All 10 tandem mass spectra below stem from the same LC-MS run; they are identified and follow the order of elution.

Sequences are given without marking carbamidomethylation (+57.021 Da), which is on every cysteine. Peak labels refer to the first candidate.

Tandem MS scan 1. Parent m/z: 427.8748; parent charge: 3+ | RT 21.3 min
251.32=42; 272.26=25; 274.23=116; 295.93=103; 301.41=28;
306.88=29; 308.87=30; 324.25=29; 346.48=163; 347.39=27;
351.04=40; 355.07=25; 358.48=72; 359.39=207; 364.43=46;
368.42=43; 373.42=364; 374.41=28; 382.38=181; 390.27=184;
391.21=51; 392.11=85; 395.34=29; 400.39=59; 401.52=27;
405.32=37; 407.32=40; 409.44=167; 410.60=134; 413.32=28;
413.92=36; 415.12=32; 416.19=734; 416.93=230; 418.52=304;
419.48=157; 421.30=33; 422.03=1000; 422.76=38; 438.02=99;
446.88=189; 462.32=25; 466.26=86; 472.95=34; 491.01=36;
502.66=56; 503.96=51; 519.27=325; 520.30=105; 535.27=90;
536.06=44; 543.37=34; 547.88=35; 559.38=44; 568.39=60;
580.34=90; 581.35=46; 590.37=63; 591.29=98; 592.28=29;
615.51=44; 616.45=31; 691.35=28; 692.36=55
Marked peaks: 295.93 (y_5++); 346.48 (y_6++); 373.42 (b_7-H2O++); 382.38 (b_7++); 390.27 (y_3+); 391.21 (y_3+ isotope); 405.32 (b_3+); 422.03 (precursor-H2O+++); 446.88 (b_8++); 462.32 (b_4+); 466.26 (b_9-H2O++); 519.27 (y_4+); 520.30 (y_4+ isotope); 590.37 (y_5+); 591.29 (b_5+); 592.28 (b_5+ isotope); 691.35 (y_6+); 692.36 (b_6+)
Peptide call: KEFGETAEGWK
Certainty: 98%
Calculated mass: 1280.6037 Da
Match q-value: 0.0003

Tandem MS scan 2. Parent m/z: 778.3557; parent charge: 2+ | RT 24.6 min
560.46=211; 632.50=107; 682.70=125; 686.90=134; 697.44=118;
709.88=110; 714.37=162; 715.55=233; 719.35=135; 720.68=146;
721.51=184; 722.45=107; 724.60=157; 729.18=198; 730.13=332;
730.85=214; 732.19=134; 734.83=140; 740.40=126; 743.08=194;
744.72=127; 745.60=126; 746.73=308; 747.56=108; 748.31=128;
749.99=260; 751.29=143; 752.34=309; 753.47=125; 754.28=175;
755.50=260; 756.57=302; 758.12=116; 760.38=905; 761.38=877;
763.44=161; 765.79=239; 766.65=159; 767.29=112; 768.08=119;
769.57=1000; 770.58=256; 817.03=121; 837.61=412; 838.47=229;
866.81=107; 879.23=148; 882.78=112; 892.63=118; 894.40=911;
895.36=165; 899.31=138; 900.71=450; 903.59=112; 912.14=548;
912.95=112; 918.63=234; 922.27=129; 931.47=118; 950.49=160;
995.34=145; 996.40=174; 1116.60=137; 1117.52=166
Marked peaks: 719.35 (b_8+); 769.57 (precursor-H2O++); 837.61 (y_8+); 838.47 (y_8+ isotope); 950.49 (y_9+)
Peptide call: SGSGMSVISSSSADQR
Certainty: 90%
Calculated mass: 1554.6944 Da
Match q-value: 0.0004

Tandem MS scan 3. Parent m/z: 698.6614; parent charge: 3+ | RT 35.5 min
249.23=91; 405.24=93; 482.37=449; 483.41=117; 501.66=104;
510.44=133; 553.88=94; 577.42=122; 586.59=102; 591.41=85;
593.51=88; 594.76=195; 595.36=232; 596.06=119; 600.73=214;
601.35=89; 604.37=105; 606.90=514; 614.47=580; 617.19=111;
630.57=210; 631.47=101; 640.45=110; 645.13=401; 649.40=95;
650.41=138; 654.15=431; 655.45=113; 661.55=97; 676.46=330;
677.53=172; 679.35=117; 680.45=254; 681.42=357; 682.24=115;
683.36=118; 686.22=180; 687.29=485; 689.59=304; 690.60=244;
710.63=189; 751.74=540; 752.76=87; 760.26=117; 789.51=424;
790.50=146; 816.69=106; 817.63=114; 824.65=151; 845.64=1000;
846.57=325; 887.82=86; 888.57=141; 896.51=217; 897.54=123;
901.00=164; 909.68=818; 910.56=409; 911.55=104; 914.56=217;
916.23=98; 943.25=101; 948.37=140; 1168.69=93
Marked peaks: 249.23 (a_2+); 405.24 (b_3+); 482.37 (b_9++); 501.66 (y_11++ or y_16+++); 594.76 (y_13++ or b_12-H2O++); 606.90 (y_19+++); 617.19 (y_7+); 630.57 (y_14++); 661.55 (b_13++); 751.74 (y_16++); 816.69 (b_16++ or y_17++); 845.64 (y_18++); 888.57 (y_9+ or b_18++); 909.68 (y_19++)
Peptide call: YLQGMLEAGEGGDRPGSGGSR
Certainty: 90%
Calculated mass: 2092.9596 Da
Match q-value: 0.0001

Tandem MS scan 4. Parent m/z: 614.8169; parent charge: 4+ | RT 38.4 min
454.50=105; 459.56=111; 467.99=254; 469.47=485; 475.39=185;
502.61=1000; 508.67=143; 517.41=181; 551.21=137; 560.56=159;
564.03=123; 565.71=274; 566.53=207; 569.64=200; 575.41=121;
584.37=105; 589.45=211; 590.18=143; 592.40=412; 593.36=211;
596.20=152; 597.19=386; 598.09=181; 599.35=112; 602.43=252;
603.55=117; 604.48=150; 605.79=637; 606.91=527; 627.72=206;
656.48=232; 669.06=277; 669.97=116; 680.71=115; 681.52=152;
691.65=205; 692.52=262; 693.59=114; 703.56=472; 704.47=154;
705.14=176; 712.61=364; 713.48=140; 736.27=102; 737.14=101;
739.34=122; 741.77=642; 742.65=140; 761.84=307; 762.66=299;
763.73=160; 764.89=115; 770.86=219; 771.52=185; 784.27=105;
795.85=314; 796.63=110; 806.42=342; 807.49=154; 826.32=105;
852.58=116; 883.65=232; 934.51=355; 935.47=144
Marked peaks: 592.40 (y_5+); 593.36 (y_5+ isotope); 669.06 (b_12++); 681.52 (y_12++); 703.56 (b_13-H2O++); 712.61 (b_13++); 741.77 (b_20+++); 761.84 (b_14++); 806.42 (y_7+); 807.49 (y_7+ isotope); 883.65 (b_16++); 934.51 (y_8+); 935.47 (y_8+ isotope)
Peptide call: KGNKEPNPMVQLSVQDVTQESK
Certainty: 99%
Calculated mass: 2455.2377 Da
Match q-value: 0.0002

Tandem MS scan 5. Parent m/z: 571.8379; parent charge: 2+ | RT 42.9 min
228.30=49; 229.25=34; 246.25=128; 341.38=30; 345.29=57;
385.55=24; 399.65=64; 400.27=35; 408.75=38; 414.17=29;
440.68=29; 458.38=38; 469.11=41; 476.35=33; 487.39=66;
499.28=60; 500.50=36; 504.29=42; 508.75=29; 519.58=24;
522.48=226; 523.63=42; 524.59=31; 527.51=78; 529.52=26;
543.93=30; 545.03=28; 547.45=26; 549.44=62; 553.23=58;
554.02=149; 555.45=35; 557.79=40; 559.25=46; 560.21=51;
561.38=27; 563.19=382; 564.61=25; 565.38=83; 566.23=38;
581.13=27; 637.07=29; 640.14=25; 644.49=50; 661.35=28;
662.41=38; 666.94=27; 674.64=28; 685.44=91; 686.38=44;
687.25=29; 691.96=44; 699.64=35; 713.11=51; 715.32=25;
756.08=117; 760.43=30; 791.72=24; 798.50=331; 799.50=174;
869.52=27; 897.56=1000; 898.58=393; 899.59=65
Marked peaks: 246.25 (y_2+); 345.29 (y_3+); 400.27 (b_3+); 458.38 (y_4+); 499.28 (b_4+); 563.19 (precursor-H2O++); 644.49 (y_5+); 685.44 (b_5+); 686.38 (b_5+ isotope); 798.50 (b_6+); 799.50 (b_6+ isotope); 897.56 (b_7+); 898.58 (b_7+ isotope)
Peptide call: RNEVWLVKV
Certainty: 99%
Calculated mass: 1141.6608 Da
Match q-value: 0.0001

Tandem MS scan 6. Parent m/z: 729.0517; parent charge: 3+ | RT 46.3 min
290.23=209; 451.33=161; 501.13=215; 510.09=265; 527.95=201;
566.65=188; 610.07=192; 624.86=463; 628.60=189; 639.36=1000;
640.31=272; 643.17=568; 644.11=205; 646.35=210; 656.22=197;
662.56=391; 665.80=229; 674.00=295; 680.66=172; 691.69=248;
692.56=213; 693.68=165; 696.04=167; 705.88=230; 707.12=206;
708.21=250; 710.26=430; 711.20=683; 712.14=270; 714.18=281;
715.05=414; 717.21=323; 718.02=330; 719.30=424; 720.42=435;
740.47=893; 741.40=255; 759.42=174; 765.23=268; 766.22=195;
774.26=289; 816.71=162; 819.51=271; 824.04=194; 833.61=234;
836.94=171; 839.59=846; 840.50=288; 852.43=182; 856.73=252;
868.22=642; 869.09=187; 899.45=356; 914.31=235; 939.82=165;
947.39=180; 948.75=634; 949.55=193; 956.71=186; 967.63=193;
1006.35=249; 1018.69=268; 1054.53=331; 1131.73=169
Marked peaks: 290.23 (y_2+); 451.33 (b_4+); 501.13 (b_11-H2O++); 510.09 (b_11++); 527.95 (y_15+++ or y_9++); 566.65 (b_12++); 610.07 (b_13++); 624.86 (y_18+++); 639.36 (y_5+); 640.31 (y_5+ isotope); 662.56 (b_7+); 674.00 (b_14++); 691.69 (y_20+++); 740.47 (y_6+); 741.40 (y_6+ isotope); 765.23 (b_16-H2O++); 774.26 (b_16++); 839.59 (y_7+ or y_16++); 868.22 (y_17++); 939.82 (b_19-H2O++); 948.75 (b_19++); 967.63 (y_8+); 1006.35 (b_20++); 1018.69 (b_11+); 1054.53 (y_9+); 1131.73 (b_12+)
Peptide call: LSLHGPGATLALSQVTPHDDR
Certainty: 99%
Calculated mass: 2184.1287 Da
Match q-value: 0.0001

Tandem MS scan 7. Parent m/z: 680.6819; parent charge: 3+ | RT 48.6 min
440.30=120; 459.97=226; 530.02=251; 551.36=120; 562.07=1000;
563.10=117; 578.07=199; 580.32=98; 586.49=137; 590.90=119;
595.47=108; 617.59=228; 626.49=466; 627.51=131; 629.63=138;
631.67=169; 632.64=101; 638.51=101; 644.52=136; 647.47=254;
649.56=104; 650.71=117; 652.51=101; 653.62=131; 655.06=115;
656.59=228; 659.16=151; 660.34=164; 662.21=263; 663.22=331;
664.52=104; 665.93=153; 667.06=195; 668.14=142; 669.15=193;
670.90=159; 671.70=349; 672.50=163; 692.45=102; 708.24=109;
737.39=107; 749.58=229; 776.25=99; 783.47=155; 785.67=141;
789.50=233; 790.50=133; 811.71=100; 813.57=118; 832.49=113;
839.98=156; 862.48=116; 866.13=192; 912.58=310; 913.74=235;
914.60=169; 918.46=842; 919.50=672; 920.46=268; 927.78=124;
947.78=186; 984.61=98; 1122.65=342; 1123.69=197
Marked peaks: 459.97 (b_7++); 562.07 (y_9++); 626.49 (b_5+ or y_10++); 629.63 (b_10++); 652.51 (y_5+); 708.24 (y_11++); 783.47 (y_6+); 789.50 (b_6+); 790.50 (b_6+ isotope); 862.48 (y_14++); 866.13 (b_14++); 912.58 (y_7+); 918.46 (b_7+); 947.78 (b_15++); 1122.65 (y_9+); 1123.69 (y_9+ isotope)
Peptide call: CRVPIYEPLEMDKVYK
Certainty: 99%
Calculated mass: 2039.0220 Da
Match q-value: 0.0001

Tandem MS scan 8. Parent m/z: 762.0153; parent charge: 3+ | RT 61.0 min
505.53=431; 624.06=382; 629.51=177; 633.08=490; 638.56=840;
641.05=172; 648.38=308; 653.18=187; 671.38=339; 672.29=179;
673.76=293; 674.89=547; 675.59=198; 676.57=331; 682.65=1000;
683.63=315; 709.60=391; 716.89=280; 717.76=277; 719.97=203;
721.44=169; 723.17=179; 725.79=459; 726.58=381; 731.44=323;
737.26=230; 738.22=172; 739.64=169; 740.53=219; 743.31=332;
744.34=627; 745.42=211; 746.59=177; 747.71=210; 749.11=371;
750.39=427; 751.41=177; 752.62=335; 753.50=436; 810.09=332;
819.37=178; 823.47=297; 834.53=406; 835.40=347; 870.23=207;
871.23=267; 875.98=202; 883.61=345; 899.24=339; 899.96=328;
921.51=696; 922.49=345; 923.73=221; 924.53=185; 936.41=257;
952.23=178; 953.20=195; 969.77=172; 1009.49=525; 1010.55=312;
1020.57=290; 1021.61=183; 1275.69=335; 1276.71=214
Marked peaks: 505.53 (b_8++); 629.51 (y_11-H2O++); 633.08 (b_11++); 638.56 (y_11++); 648.38 (y_5+); 682.65 (b_12++); 725.79 (b_13++); 731.44 (y_12++); 823.47 (b_7+); 834.53 (y_6+); 875.98 (b_15++); 921.51 (y_7+); 922.49 (y_7+ isotope); 1009.49 (b_8+); 1010.55 (b_8+ isotope); 1020.57 (y_8+); 1021.61 (y_8+ isotope); 1275.69 (y_11+); 1276.71 (y_11+ isotope)
Peptide call: HHEGFTNWPSAVSWNWNSK
Certainty: 90%
Calculated mass: 2283.0246 Da
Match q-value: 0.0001

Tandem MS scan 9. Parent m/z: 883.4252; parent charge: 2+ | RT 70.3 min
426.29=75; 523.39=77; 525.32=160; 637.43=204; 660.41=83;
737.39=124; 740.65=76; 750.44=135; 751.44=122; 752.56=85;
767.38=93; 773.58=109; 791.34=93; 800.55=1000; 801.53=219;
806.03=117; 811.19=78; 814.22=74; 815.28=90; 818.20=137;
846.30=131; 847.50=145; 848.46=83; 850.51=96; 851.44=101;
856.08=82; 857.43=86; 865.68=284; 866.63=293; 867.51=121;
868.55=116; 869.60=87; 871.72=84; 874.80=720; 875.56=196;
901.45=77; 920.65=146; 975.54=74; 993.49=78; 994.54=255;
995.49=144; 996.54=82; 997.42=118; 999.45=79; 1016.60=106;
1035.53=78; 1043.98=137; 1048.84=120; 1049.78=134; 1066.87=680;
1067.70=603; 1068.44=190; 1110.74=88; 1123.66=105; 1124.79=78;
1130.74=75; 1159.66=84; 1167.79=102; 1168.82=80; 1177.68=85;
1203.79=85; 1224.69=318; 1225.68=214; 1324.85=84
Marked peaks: 426.29 (b_4-NH3+); 523.39 (y_4+); 525.32 (b_5-NH3+); 637.43 (y_5+); 750.44 (y_6+); 874.80 (precursor-H2O++); 994.54 (y_8+); 995.49 (y_8+ isotope); 999.45 (b_9-NH3+); 1016.60 (b_9+); 1123.66 (y_9+); 1124.79 (y_9+ isotope); 1224.69 (y_10+)
Peptide call: QADQVTEIMLNNFDK
Certainty: 90%
Calculated mass: 1764.8352 Da
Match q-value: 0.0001

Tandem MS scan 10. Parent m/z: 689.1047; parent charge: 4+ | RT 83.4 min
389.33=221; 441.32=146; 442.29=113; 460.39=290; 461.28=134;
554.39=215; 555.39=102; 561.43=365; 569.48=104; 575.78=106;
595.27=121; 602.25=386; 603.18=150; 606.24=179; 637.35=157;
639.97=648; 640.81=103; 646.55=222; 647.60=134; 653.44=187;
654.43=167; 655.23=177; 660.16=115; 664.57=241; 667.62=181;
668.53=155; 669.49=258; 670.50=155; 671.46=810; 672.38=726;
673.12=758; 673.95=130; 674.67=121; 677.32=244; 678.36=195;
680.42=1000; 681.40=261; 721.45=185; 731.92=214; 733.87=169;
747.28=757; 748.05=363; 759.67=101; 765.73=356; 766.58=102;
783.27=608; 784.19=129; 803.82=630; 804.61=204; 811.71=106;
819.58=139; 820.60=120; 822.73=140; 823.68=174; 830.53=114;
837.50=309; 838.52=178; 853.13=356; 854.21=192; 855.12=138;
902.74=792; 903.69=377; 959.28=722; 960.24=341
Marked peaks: 389.33 (y_3+); 460.39 (y_4+); 561.43 (y_5+); 602.25 (b_16+++); 639.97 (b_17+++); 680.42 (y_18+++); 765.73 (b_20+++); 803.82 (b_14++); 837.50 (y_7+); 838.52 (y_7+ isotope); 853.13 (b_15++); 902.74 (b_16++); 959.28 (b_17++)
Peptide call: VKEDEDDKTVM[Oxidation]DLAVVLFETATLR
Certainty: 90%
Calculated mass: 2752.3841 Da
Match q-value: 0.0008

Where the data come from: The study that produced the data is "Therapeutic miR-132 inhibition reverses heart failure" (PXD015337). Origin (species): Rattus norvegicus. Conditions of this sample: material: neonatal rat cardiomyocytes, membrane protein fraction. The proteins had been digested by trypsin. What were the spectra measured on? Orbitrap Fusion Lumos. Fragment m/z values are accurate only to about 0.5.